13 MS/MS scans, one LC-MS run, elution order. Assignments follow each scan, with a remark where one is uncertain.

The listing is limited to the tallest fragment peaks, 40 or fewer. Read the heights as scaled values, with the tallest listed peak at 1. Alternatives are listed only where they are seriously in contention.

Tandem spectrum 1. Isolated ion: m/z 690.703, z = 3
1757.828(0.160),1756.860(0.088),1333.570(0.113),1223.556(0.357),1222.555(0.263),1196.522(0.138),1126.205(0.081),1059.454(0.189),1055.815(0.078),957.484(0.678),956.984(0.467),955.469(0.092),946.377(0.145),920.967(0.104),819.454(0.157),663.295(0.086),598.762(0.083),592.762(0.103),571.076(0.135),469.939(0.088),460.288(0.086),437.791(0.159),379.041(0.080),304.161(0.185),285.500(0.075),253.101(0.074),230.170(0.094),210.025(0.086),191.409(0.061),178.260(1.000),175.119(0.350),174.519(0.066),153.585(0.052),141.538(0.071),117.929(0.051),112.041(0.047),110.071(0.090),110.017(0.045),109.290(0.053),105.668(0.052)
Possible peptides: {"(tmtpro)-K(tmtpro)HHLD(-h2o)GETEEER": 0.60, "(tmtpro)-K(tmtpro)HHLDGE(-h2o)TEEER": 0.30, "something else": 0.10}
The site of the modification is ambiguous.
Organism: Mus musculus
Identified fragments, assuming the first: 110.071 -> immonium H, 175.119 -> y1, 304.161 -> y2, 437.791 -> b2^2, 598.762 -> y10^2, 663.295 -> y5, 819.454 -> b9^2, 946.377 -> y8, 1059.454 -> y9, 1196.522 -> y10, 1333.570 -> y11

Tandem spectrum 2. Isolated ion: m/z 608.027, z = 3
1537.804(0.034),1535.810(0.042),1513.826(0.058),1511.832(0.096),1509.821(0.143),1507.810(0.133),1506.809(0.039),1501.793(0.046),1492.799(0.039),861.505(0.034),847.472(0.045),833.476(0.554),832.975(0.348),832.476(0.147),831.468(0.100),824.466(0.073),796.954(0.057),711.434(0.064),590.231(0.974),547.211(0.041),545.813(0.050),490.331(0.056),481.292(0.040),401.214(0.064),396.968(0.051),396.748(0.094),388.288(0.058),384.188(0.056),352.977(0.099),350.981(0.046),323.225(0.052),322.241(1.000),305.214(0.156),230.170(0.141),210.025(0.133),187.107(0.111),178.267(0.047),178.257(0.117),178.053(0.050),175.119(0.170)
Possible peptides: {"GK(tmtpro)LEEQK(tmtpro)PER": 0.85, "something else": 0.15}
PTMs: a TMTpro tag on K2 and a TMTpro tag on K7
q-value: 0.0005
Organism: Mus musculus
Identified fragments: 175.119 -> y1, 305.214 -> intact tag, 384.188 -> y3-NH3, 401.214 -> y3, 481.292 -> y5^2, 490.331 -> b2, 545.813 -> y6^2, 711.434 -> b7^2, 861.505 -> b5

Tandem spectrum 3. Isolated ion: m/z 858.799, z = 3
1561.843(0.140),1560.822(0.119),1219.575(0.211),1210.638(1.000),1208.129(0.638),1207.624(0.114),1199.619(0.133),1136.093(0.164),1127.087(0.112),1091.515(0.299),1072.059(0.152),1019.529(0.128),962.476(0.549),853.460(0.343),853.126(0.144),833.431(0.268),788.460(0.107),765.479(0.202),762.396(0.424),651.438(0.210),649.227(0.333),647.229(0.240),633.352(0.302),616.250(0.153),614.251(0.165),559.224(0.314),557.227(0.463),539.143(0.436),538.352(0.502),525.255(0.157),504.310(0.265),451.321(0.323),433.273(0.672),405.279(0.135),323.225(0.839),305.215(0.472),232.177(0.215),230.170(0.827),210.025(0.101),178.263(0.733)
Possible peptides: {"(tmtpro)-QAEEAEEQSNVNLAK(tmtpro)FR isolated at M+3": 0.98}
PTMs: a TMTpro tag on the N-terminus and a TMTpro tag on K15
Identified fragments: 305.215 -> intact tag, 405.279 -> a1, 433.273 -> b1, 504.310 -> b2, 633.352 -> b3, 762.396 -> b4, 833.431 -> b5, 962.476 -> b6, 1091.515 -> b7, 1219.575 -> b8

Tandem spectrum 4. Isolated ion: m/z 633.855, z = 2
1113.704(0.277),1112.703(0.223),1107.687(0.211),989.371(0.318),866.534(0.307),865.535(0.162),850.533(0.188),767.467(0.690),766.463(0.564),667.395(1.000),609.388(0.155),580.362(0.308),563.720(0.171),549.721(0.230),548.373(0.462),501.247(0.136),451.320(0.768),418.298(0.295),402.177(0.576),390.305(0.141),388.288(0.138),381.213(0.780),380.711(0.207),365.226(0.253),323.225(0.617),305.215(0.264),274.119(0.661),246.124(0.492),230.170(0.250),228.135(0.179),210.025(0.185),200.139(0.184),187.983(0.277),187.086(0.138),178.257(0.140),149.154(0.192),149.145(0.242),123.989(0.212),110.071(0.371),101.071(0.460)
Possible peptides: {"SWQVVSEK(tmtpro)": 0.99}
PTMs: a TMTpro tag on K8
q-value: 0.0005
Organism: Mus musculus
Identified fragments: 101.071 -> immonium Q, 246.124 -> a2, 274.119 -> b2, 305.215 -> intact tag, 402.177 -> b3, 451.320 -> y1, 501.247 -> b4, 580.362 -> y2, 667.395 -> y3, 766.463 -> y4, 865.535 -> y5

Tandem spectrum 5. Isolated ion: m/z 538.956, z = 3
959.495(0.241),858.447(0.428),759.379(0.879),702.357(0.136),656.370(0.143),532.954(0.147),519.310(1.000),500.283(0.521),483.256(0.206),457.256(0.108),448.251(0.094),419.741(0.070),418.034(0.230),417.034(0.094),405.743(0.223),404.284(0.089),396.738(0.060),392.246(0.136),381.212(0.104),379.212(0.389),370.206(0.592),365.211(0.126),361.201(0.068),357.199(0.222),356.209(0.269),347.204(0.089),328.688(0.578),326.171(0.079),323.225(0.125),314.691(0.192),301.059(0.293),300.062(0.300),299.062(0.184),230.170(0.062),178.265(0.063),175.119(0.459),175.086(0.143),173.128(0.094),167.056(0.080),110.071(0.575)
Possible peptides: {"(tmtpro)-VDHTVGW(ox)PLDR": 0.90}
PTMs: a TMTpro tag on the N-terminus and oxidation on W7
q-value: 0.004
Organism: Mus musculus
Identified fragments: 110.071 -> immonium H, 175.119 -> y1, 326.171 -> internal PLD, 328.688 -> b3^2, 370.206 -> b4-H2O^2, 379.212 -> b4^2, 404.284 -> b1, 419.741 -> b5-H2O^2, 448.251 -> b6-H2O^2, 457.256 -> b6^2, 483.256 -> y4-NH3, 500.283 -> y4, 519.310 -> b2, 532.954 -> prec-H2O^3, 656.370 -> b3, 702.357 -> y5, 759.379 -> y6, 858.447 -> y7, 959.495 -> y8

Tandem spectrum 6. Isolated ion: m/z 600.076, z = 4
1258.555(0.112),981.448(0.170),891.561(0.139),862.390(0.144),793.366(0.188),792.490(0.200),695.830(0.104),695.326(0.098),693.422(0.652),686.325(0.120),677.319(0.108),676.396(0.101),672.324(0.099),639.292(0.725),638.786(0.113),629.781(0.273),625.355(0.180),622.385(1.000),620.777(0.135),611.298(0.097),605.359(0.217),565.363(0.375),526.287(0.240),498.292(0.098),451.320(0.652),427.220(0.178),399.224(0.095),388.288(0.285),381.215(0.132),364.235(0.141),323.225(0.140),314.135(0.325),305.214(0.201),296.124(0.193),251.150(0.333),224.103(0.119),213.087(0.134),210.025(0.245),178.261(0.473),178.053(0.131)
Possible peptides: {"IHLDC(cam)PGSTPDTIVVVAGNK(tmtpro)": 0.99}
PTMs: carbamidomethylation on C5 and a TMTpro tag on K20
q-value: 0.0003
Organism: Mus musculus
Identified fragments: 213.087 -> internal PD, 251.150 -> b2, 296.124 -> internal TPD-H2O, 305.214 -> intact tag, 314.135 -> internal TPD, 364.235 -> b3, 427.220 -> internal PDTI, 451.320 -> y1, 526.287 -> internal PDTIV, 565.363 -> y2, 605.359 -> y3-NH3, 611.298 -> a5, 622.385 -> y3, 625.355 -> internal PDTIVV, 638.786 -> b12-H2O^2, 639.292 -> b5, 676.396 -> y4-NH3, 693.422 -> y4, 695.326 -> b13-H2O^2, 695.830 -> b13-H2O^2 13C, 792.490 -> y5, 793.366 -> b7, 862.390 -> b8-H2O, 891.561 -> y6, 981.448 -> b9

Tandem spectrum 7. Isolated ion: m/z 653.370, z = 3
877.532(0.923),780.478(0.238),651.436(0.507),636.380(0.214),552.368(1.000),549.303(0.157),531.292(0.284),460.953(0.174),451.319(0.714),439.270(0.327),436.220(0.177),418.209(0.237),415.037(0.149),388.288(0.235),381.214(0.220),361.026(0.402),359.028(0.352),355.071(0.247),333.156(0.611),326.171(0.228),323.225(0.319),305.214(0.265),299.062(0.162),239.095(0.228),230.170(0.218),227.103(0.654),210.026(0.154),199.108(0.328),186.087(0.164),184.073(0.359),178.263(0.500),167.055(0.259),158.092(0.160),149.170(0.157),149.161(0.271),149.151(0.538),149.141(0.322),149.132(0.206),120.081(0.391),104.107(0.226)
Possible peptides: {"NAFVTPGPPSIPEVTK(tmtpro)": 0.99}
PTMs: a TMTpro tag on K16
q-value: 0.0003
Organism: Mus musculus
Identified fragments: 120.081 -> immonium F, 158.092 -> a2, 186.087 -> b2, 305.214 -> intact tag, 326.171 -> internal PEV, 333.156 -> b3, 436.220 -> internal PGPPS, 439.270 -> y5^2, 451.319 -> y1, 549.303 -> internal PGPPSI, 552.368 -> y2, 636.380 -> y9^2, 651.436 -> y3, 780.478 -> y4, 877.532 -> y5

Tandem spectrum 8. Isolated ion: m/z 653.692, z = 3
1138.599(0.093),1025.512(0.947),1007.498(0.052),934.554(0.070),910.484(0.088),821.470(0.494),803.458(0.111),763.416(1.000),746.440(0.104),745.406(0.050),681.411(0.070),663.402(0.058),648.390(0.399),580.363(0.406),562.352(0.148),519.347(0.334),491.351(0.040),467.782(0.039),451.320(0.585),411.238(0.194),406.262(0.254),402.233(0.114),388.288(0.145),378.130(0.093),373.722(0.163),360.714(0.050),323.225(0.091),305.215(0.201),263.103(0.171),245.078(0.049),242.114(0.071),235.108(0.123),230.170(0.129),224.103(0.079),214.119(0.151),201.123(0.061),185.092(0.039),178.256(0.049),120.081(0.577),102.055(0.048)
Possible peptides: none found

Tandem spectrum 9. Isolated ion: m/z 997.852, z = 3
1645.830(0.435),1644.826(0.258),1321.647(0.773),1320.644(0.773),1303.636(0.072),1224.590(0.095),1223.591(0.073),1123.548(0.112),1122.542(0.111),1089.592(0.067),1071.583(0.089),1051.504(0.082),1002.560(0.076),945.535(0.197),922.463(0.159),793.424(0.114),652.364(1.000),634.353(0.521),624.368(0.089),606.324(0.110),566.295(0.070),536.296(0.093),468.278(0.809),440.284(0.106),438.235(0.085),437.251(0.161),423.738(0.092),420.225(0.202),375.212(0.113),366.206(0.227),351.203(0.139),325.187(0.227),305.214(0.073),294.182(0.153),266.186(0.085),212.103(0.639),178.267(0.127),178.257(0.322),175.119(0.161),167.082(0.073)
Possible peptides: {"(tmtpro)-YPSPPVGSVSAPNLPTAEENLEYVR isolated at M+1": 0.70, "(tmtpro)-YPSPPVGSVSAPN(deam)LPTAEENLEYVR": 0.15, "something else": 0.15}
A deamidated peptide is hard to tell from a heavier isotope of the unmodified one.
Organism: Mus musculus
Identified fragments, assuming the first: 175.119 -> y1, 212.103 -> internal PN, 294.182 -> internal PPV, 305.214 -> intact tag, 325.187 -> internal PNL, 351.203 -> internal PPVG, 420.225 -> y3-NH3, 437.251 -> y3, 438.235 -> internal PPVGS, 440.284 -> a1, 468.278 -> b1, 566.295 -> y4, 624.368 -> a3, 634.353 -> b3-H2O, 652.364 -> b3, 793.424 -> y6, 922.463 -> y7, 945.535 -> b6, 1002.560 -> b7, 1051.504 -> y8, 1071.583 -> b8-H2O, 1089.592 -> b8, 1122.542 -> y9, 1123.548 -> y9 13C, 1223.591 -> y10, 1224.590 -> y10 13C, 1320.644 -> y11, 1321.647 -> y11 13C, 1644.826 -> y14, 1645.830 -> y14 13C

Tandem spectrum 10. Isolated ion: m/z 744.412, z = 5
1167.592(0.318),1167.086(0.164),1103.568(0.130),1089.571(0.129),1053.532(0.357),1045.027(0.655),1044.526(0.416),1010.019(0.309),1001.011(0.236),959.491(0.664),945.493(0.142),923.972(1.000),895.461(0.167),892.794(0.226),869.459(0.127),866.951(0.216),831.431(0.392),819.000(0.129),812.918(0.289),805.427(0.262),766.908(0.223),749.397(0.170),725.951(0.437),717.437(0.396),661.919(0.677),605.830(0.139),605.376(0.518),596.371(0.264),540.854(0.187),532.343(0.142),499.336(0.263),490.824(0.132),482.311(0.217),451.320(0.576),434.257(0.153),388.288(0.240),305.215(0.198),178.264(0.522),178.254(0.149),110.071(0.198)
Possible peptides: {"(tmtpro)-ELEELSERLEEAGGVTSTQIELNK(tmtpro)K(tmtpro) isolated at M+3": 0.45, "(tmtpro)-ELEELSERLEEAGGVTSTQ(deam)IELNK(tmtpro)K(tmtpro) isolated at M+2": 0.35, "(tmtpro)-ELEELSERLEEAGGVTSTQIELN(deam)K(tmtpro)K(tmtpro) isolated at M+2": 0.05}
A deamidated peptide is hard to tell from a heavier isotope of the unmodified one.
Organism: Mus musculus
Identified fragments, assuming the first: 305.215 -> intact tag, 434.257 -> b1, 451.320 -> y1, 490.824 -> y3-NH3^2, 499.336 -> y3^2, 766.908 -> b10^2, 805.427 -> b4, 831.431 -> b11^2, 866.951 -> b12^2, 895.461 -> b13^2, 923.972 -> b14^2

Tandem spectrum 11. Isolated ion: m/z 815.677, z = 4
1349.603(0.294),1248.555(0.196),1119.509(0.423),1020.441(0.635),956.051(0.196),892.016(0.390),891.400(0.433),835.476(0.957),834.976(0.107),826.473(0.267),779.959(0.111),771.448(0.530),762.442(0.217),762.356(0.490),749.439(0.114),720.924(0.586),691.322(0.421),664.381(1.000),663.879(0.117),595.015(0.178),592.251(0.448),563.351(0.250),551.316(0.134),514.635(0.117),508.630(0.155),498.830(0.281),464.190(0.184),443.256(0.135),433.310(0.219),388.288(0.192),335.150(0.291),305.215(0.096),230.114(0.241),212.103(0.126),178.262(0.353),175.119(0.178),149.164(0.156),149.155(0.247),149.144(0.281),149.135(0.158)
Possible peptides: {"(tmtpro)-KK(tmtpro)MESDLTQLQTEVEEAVQEC(cam)R": 0.80, "K(tmtpro)K(tmtpro)MESDLTQLQTEVEEAVQEC(cam)R": 0.20}
The site of the modification is ambiguous.
Organism: Mus musculus
Identified fragments, assuming the first: 175.119 -> y1, 212.103 -> internal TQ-H2O, 230.114 -> internal TQ, 305.215 -> intact tag, 335.150 -> y2, 433.310 -> b1, 443.256 -> b6^3, 464.190 -> y3, 498.830 -> b3^2, 514.635 -> b8^3, 563.351 -> b4^2, 592.251 -> y4, 595.015 -> b10^3, 664.381 -> b6^2, 691.322 -> y5, 720.924 -> b7^2, 762.356 -> y6, 762.442 -> b8-H2O^2, 771.448 -> b8^2, 826.473 -> b9-H2O^2, 835.476 -> b9^2, 891.400 -> y7, 892.016 -> b10^2, 956.051 -> b11^2, 1020.441 -> y8, 1119.509 -> y9, 1248.555 -> y10, 1349.603 -> y11

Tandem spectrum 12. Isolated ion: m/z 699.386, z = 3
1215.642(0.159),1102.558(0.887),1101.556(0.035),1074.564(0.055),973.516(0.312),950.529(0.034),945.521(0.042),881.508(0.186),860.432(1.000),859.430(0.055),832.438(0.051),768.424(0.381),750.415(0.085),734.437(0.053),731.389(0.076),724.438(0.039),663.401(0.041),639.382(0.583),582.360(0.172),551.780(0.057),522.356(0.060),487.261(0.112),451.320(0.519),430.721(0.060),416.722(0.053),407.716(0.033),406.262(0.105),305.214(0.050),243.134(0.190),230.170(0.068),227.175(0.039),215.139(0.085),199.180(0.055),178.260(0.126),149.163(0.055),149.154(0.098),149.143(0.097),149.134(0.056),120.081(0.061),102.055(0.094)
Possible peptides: {"(tmtpro)-TLN(-nh3)DELEIIEGMK(tmtpro)": 0.70, "something else": 0.30}
Identified fragments: 102.055 -> immonium E, 199.180 -> internal II-CO, 215.139 -> internal EL-CO, 227.175 -> internal II, 243.134 -> internal EL, 305.214 -> intact tag, 406.262 -> b1, 451.320 -> y1, 582.360 -> y2, 639.382 -> y3, 731.389 -> b4, 750.415 -> y4-H2O, 768.424 -> y4, 832.438 -> a5, 860.432 -> b5, 881.508 -> y5, 945.521 -> a6, 973.516 -> b6, 1074.564 -> a7, 1102.558 -> b7, 1215.642 -> b8

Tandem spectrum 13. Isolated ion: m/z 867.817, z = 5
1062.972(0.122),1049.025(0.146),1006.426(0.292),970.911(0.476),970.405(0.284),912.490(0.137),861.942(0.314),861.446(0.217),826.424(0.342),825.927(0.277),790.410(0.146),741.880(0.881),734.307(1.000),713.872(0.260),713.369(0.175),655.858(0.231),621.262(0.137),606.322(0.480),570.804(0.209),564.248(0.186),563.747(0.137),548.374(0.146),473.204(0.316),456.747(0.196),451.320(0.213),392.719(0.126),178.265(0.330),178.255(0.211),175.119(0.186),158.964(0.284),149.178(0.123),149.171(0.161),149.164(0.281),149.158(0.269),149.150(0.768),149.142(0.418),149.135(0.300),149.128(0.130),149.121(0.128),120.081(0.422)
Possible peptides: {"(tmtpro)-DNLHQIDAVDGPAAFLDILAPPYDPEDGRDC(cam)HYYR isolated at M+2": 0.90}
PTMs: a TMTpro tag on the N-terminus and carbamidomethylation on C31
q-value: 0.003
Organism: Mus musculus
Identified fragments: 120.081 -> immonium F, 175.119 -> y1, 392.719 -> b4^2, 456.747 -> b5^2, 473.204 -> internal PPYD, 563.747 -> y8^2, 564.248 -> y8^2 13C, 570.804 -> b7^2, 606.322 -> b8^2, 621.262 -> y9^2, 655.858 -> b9^2, 713.369 -> b10^2, 713.872 -> b10^2 13C, 734.307 -> y11^2, 741.880 -> b11^2, 790.410 -> b12^2, 825.927 -> b13^2, 826.424 -> b13^2 13C, 861.446 -> b14^2, 861.942 -> b14^2 13C, 912.490 -> b5, 970.405 -> y15^2, 970.911 -> y15^2 13C, 1049.025 -> b17^2

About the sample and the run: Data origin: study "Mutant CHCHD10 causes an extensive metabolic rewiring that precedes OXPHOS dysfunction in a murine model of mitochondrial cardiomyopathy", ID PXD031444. Source organism: Mus musculus. Recorded for this sample: material: heart. Protease for the digest: trypsin. The peptide ions were fragmented by HCD; the mass spectrometer was Orbitrap Fusion Lumos.